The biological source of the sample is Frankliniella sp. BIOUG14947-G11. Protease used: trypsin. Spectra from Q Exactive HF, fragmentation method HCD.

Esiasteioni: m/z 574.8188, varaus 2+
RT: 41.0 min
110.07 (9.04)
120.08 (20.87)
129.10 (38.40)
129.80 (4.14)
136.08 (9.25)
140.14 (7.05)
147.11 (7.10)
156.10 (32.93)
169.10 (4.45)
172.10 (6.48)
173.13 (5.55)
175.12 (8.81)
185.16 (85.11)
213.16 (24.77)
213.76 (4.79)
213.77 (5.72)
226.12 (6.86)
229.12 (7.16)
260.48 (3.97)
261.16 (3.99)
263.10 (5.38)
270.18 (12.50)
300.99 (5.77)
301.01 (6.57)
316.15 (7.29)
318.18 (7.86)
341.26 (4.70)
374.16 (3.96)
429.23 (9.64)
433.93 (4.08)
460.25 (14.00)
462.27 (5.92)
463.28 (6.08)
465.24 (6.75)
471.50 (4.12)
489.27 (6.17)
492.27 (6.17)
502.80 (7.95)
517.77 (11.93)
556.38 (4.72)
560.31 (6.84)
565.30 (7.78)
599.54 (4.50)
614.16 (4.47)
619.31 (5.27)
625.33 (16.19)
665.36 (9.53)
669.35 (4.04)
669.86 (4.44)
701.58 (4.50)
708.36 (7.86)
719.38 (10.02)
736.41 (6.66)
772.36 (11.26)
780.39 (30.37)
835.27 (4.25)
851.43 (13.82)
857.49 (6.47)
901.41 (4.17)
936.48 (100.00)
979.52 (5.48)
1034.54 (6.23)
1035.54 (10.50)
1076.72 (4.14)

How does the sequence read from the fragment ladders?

With a charge of 2+, the precursor at m/z 574.8188 amounts to 1147.623 Da as a neutral molecule.

y ions in order from the C-terminus, measured from water plus a proton (19.018):
y1 147.11: +128.09 = K
y2 261.16: +114.05 = N
y3 318.18: +57.02 = G
y4 465.24: +147.06 = F
y ion 665.36: +200.12 = perhaps L/I + S, or T + V (order unknown)
y ion 780.39: +115.03 = D
y ion 936.48: +156.09 = perhaps R, or G + V (order unknown)
y ion 1035.54: +99.06 = V
How far from the last y ion to MH+? 113.09 = L/I

b ladder, starting at 1.007 for a proton, read from the N-terminus:
b2 213.16: +212.15 = perhaps L/I + V (order unknown)
b3 270.18: +57.02 = G

Joining the ladders at b 270.18 and y 780.39: 99.07 = V

The steps fix LVGVD<200.12>FGNK, where a mass stands for residues that they leave open. L stands for leucine or isoleucine, which have the same mass.

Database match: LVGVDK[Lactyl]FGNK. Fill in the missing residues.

K[Lactyl] weighs 200.116, for the gap of 200.12.
Peptide mass: 1147.624 Da (calculated).

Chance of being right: 90%
Fragment ions:
* 120.08 = immonium F
* 129.10 = y1-H2O
* 147.11 = y1
* 185.16 = a2
* 213.16 = b2
* 261.16 = y2
* 270.18 = b3
* 316.15 = int DK[Lactyl]
* 318.18 = y3
* 465.24 = y4
* 665.36 = y5
* 780.39 = y6
* 936.48 = y8
* 1035.54 = y9